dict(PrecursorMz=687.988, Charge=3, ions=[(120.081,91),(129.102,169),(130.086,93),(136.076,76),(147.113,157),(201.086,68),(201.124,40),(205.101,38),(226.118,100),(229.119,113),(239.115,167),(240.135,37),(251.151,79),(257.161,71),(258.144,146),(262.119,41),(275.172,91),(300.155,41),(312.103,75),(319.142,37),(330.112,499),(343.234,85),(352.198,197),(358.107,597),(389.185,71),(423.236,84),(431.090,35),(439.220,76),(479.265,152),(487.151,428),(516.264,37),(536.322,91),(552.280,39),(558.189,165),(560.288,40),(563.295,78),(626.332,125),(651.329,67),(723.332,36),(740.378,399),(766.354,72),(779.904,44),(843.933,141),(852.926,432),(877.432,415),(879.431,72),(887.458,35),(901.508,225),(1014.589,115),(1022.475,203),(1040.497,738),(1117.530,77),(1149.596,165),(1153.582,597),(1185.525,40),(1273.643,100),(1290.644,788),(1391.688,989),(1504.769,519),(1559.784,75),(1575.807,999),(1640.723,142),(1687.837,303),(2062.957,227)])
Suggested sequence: C[Pyro-carbamidomethyl]DVEAITHLYHNFGFQK - 0.70 / something unlisted - 0.30
Precursor neutral mass: 2060.942 Da
Fragment ions: 147.113 = y1; 275.172 = y2; 479.265 = y4; 240.135 = y4 2+; 626.332 = y5; 740.378 = y6; 877.432 = y7; 439.220 = y7 2+; 1040.497 = y8; 1153.582 = y9; 1290.644 = y10; 1391.688 = y11; 1504.769 = y12; 1575.807 = y13; 852.926 = y14 2+; 358.107 = b3; 487.151 = b4; 558.189 = b5; 1185.525 = b10; 1640.723 = b14; 129.102 = y1-H2O; 130.086 = y1-NH3; 257.161 = y2-H2O; 258.144 = y2-NH3; 779.904 = y13-NH3 2+; 1687.837 = y14-NH3; 843.933 = y14-H2O 2+; 330.112 = a3; 201.086 = internal EA; 201.124 = internal VE-CO; 229.119 = internal VE; 239.115 = internal TH; 251.151 = internal HL; 262.119 = internal NF; 300.155 = internal VEA; 319.142 = internal NFG; 352.198 = internal ITH; 423.236 = internal AITH; 120.081 = immonium F; 136.076 = immonium Y

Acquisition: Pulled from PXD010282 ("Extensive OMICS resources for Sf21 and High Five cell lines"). Species in the dataset: Spodoptera frugiperda and Trichoplusia ni. Sample details: strain: High Five; material: cells; extract: tryptic peptides, high pH reversed-phase prefractionated; method: MaxQuant Andromeda peak list, HCD FTMS. The enzyme used for digestion was trypsin. These are deconvoluted peaks, so an ion of higher charge, the precursor included, can appear at its 1+ m/z.